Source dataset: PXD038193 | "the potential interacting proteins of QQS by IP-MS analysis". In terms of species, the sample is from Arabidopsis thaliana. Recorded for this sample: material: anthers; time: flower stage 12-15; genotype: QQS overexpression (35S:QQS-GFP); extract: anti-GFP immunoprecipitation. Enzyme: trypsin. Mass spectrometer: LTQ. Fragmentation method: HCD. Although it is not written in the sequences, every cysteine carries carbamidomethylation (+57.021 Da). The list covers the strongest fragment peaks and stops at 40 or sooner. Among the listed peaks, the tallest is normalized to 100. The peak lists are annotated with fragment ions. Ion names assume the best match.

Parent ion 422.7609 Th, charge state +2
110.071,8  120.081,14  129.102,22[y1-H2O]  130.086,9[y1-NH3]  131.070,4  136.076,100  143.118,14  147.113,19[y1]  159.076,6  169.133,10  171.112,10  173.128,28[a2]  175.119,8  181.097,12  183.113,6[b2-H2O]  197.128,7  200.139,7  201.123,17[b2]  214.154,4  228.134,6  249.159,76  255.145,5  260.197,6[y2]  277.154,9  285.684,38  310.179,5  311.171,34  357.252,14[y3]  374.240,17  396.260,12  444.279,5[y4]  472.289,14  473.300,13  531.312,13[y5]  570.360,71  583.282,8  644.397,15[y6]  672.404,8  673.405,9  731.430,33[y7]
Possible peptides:
1. ISISSPLK	0.99
Molecular formula: C38H69N9O12
Calculated mass: 843.5066 Da
Mass error: +0.8 ppm
Share of listed intensity explained: 26%
Bonds covered: 7 of 7
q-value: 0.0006
Order taken from the database: none